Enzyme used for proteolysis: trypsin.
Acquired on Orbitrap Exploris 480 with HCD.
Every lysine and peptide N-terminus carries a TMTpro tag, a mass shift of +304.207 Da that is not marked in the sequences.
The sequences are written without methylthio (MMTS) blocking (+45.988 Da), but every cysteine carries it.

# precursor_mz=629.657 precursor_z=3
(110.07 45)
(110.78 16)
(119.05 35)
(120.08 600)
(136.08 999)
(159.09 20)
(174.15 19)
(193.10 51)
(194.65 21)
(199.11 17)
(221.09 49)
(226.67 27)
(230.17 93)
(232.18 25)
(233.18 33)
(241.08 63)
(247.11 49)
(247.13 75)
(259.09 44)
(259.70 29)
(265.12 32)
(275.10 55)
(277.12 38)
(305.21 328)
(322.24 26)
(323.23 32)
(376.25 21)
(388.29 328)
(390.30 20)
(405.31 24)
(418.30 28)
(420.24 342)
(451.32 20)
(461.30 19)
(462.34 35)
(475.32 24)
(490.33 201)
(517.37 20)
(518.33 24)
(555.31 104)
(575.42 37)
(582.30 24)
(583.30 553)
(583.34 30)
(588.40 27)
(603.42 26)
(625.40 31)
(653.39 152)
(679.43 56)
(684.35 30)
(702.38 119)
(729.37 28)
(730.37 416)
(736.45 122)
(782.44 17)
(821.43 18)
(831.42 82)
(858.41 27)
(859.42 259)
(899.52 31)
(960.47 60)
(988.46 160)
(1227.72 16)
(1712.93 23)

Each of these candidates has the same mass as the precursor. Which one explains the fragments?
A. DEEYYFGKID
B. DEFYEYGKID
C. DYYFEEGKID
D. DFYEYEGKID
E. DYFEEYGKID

Option E, DYFEEYGKID. Per candidate, the matched b and y ions number 4 for A, 7 for B, 5 for C, 6 for D and 9 for E.

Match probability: 99%
Interpreted peaks: y2 +ID at 247.13, y3 +K at 679.43, y4 +G at 736.45, y5 +Y at 899.52, b1 +D at 420.24, b2 +Y at 583.30, b3 +F at 730.37, b4 +E at 859.42, b5 +E at 988.46, a2 at 555.31, a3 at 702.38, a4 at 831.42, a5 at 960.47, YG-28 internal at 193.10, YG internal at 221.09, EE-18 internal at 241.08, EE internal at 259.09, FE internal at 277.12, GK-28 internal at 462.34, GK internal at 490.33, GKI internal at 603.42, YGK internal at 653.39, EYGK internal at 782.44, imm(F) at 120.08, imm(Y) at 136.08, intact tag at 305.21